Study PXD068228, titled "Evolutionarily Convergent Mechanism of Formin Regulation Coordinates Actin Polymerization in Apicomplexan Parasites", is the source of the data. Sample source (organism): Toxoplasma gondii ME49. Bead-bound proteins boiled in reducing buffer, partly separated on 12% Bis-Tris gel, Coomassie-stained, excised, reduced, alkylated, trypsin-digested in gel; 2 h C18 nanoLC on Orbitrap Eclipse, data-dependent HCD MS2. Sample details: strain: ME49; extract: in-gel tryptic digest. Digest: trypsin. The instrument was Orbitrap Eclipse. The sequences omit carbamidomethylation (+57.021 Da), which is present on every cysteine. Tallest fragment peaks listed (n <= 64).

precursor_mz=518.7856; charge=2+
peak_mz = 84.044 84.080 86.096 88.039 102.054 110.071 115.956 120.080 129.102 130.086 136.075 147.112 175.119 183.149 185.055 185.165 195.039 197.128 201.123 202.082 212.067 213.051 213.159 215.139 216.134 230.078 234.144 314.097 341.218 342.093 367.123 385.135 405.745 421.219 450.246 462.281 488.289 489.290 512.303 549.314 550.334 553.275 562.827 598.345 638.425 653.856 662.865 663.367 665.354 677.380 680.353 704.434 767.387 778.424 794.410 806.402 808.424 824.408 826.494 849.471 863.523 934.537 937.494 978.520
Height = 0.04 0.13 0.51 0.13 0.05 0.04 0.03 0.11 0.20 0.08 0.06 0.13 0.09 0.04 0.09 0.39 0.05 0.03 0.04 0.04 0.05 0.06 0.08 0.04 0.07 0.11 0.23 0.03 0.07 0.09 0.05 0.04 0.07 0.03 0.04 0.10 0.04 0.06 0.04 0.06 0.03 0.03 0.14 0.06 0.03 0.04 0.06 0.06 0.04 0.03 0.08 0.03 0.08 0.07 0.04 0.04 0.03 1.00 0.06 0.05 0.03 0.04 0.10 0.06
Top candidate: VIGSMVQFR, 99%
PTMs: none; Molecular formula: C46H77N13O12S; Cleavages seen: 7 of 8; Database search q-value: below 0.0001; From protein: Transcription initiation factor TFIID complex subunit TAF6 (TAF6, S8GV22); Protein's organism: Toxoplasma gondii; Residues whose order the peaks leave open: Q7-F8
What each peak is:
m/z 824.408: y(7)
m/z 86.096: imm L/I
m/z 185.165: a(2)
m/z 120.080: imm F
m/z 937.494: y(8)
m/z 175.119: y(1)
m/z 680.353: y(5)
m/z 767.387: y(6)
m/z 213.159: b(2)
m/z 549.314: y(4)
m/z 84.044: imm Q-NH3
m/z 806.402: y(7)-H2O
m/z 450.246: y(3)